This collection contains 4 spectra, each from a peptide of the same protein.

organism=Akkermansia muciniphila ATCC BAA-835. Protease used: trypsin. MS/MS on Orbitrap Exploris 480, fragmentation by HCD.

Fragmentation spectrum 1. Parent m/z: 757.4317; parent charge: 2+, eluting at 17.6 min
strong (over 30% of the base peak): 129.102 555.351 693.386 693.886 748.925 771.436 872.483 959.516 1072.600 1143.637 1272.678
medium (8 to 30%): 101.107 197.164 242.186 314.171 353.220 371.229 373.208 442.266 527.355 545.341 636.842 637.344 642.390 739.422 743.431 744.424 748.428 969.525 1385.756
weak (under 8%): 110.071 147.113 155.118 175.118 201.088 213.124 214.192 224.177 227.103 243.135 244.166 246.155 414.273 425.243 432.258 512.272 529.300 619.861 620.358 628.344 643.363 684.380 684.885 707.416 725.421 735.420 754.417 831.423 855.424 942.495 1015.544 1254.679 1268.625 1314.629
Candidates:
1. KLEALSTPELREK: very strong
Annotated peaks:
147.113 y1 +K
432.258 y3 +RE
545.341 y4 +L
771.436 y6 +PE
872.483 y7 +T
959.516 y8 +S
1072.600 y9 +L
1143.637 y10 +A
1272.678 y11 +E
636.842 y11++
1385.756 y12 +L
693.386 y12++
242.186 b2 +KL
371.229 b3 +E
442.266 b4 +A
555.351 b5 +L
743.431 b7 +ST
969.525 b9 +PE
619.861 b11++ +LR
684.380 b12++ +E
129.102 y1-H2O
754.417 y6-NH3
942.495 y8-NH3
1254.679 y11-H2O
224.177 b2-H2O
353.220 b3-H2O
425.243 b4-NH3
725.421 b7-H2O
101.107 a1
214.192 a2
414.273 a4
527.355 a5
748.428 precursor-H2O++
748.925 precursor-NH3++
201.088 internal-EA
227.103 internal-PE
243.135 internal-LE
314.171 internal-LEA
373.208 internal-ALST
620.358 b11++ iso1
637.344 y11++ iso1
684.885 b12++ iso1
693.886 y12++ iso1

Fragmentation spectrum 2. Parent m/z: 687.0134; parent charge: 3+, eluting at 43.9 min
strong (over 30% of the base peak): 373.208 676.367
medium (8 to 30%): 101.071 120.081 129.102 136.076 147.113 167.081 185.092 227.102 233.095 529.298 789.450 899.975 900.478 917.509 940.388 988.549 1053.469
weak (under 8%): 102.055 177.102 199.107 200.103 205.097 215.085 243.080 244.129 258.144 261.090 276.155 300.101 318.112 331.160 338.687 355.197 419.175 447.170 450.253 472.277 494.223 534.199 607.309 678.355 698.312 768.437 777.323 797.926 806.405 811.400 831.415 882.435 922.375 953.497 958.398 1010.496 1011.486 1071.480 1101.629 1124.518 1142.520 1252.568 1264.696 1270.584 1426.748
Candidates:
1. EMGFSDKYLAQIFGVPEK: very strong
Annotated peaks:
147.113 y1 +K
276.155 y2 +E
373.208 y3 +P
472.277 y4 +V
529.298 y5 +G
676.367 y6 +F
338.687 y6++
789.450 y7 +I
917.509 y8 +Q
988.549 y9 +A
1101.629 y10 +L
1264.696 y11 +Y
797.926 y14++ +SDK
899.975 y16++ +GF
261.090 b2 +EM
318.112 b3 +G
958.398 b8
1071.480 b9 +L
1142.520 b10 +A
1270.584 b11 +Q
129.102 y1-H2O
258.144 y2-H2O
355.197 y3-H2O
900.478 y8-NH3
450.253 y8-H2O++
243.080 b2-H2O
300.101 b3-H2O
447.170 b4-H2O
534.199 b5-H2O
777.323 b7-H2O
940.388 b8-H2O
1053.469 b9-H2O
1252.568 b11-H2O
102.055 a1
233.095 a2
177.102 internal-GF-CO
199.107 internal-PE-CO
200.103 internal-AQ
205.097 internal-GF
227.102 internal-PE
244.129 internal-DK
331.160 internal-SDK
494.223 internal-SDKY
101.071 imm. Q
120.081 imm. F
136.076 imm. Y

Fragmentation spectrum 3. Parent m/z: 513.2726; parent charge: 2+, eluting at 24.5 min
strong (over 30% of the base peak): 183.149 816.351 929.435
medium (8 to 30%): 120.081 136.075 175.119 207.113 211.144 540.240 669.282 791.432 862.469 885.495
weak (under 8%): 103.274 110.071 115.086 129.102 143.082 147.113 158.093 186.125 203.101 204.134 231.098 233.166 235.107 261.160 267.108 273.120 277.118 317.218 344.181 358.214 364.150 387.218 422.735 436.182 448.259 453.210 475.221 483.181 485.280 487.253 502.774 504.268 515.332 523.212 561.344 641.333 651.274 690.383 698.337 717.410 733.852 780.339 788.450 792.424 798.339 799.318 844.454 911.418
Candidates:
1. YATEIMLGK: very strong
Annotated peaks:
147.113 y1 +K
204.134 y2 +G
317.218 y3 +L
448.259 y4 +M
561.344 y5 +I
690.383 y6 +E
791.432 y7 +T
862.469 y8 +A
235.107 b2 +YA
129.102 y1-H2O
186.125 y2-H2O
387.218 y7-H2O++
844.454 y8-H2O
422.735 y8-H2O++
207.113 a2
504.268 precursor-H2O++
344.181 internal-TEI
475.221 internal-TEIM
136.075 imm. Y
Another precursor seems to contribute: PLFESYDR/2 at m/z 513.75, with y1 175.119, b2 211.144, b3 358.214, y3 453.210, b4 487.253, y4 540.240, y5 669.282, y6 816.351, y7 929.435

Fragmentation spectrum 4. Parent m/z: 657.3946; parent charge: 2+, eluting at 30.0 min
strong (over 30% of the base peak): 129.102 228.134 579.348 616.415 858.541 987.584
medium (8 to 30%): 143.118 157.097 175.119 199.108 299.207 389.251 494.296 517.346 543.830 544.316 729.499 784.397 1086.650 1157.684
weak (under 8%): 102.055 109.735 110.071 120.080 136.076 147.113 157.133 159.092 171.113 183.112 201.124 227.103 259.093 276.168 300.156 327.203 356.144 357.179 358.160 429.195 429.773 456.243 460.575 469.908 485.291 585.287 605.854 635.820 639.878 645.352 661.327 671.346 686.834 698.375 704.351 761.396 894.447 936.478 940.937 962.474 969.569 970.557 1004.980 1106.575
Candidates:
1. GVAVEEIVKLTR: very strong
Annotated peaks:
175.119 y1 +R
276.168 y2 +T
389.251 y3 +L
517.346 y4 +K
616.415 y5 +V
729.499 y6 +I
858.541 y7 +E
429.773 y7++
987.584 y8 +E
494.296 y8++
1086.650 y9 +V
543.830 y9++
1157.684 y10 +A
579.348 y10++
157.097 b2 +GV
228.134 b3 +A
327.203 b4 +V
456.243 b5 +E
585.287 b6 +E
698.375 b7 +I
969.569 y8-H2O
970.557 y8-NH3
485.291 y8-H2O++
129.102 a2
299.207 a4
143.118 internal-VA-CO
171.113 internal-VA
259.093 internal-EE
300.156 internal-AVE
358.160 internal-VEE
429.195 internal-AVEE
102.055 imm. E

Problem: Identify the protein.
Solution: Carbamoyl phosphate synthase large chain (carB, B2UPH5).

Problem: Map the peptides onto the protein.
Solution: KLEALSTPELREK (411-423), GVAVEEIVKLTR (442-453), EMGFSDKYLAQIFGVPEK (490-507), YATEIMLGK (857-865).

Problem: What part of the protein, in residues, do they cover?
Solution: 5% of the sequence (52 out of 1064 residues).